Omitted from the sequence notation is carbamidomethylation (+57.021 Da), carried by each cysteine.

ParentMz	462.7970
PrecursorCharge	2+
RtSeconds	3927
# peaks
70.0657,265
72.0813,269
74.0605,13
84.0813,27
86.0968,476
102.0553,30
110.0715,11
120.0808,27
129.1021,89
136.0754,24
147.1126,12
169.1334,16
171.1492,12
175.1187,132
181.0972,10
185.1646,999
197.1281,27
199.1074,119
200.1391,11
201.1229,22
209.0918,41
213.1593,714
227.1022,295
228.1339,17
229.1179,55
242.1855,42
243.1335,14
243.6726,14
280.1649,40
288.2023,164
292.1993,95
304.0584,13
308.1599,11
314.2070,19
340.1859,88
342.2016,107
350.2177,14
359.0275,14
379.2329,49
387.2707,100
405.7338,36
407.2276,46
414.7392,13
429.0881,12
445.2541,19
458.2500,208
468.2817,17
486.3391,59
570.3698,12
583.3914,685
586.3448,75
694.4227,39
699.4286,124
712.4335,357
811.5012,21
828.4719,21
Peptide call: LVEPVVLR
Estimated probability: 99%
PTMs: none; Intensity explained: 82%; Backbone bonds with an ion: 7 of 7; Observed mass: 923.579 Da
Labelled peaks:
70.07: Imm-P
72.08: Imm-V
86.10: Imm-L/I
102.06: Imm-E
169.13: PV-CO internal
175.12: y1
185.16: a2
197.13: PV internal
199.11: EP-CO internal
201.12: VE-CO internal
209.09: EP-H2O internal
213.16: b2
227.10: EP internal
229.12: VE internal
243.67: y4^2
288.20: y2
292.20: y5^2
314.21: a3
342.20: b3
387.27: y3
486.34: y4
583.39: y5
694.42: y6-H2O
712.43: y6
811.50: y7

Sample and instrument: The biological source of the sample is Cryptococcus neoformans VNI. Recorded for this sample: strain: clinical isolate 2807 (VNI); material: cytoplasmic protein extract of yeast cells; medium: minimal medium. Digest: trypsin. Instrument: Q Exactive HF.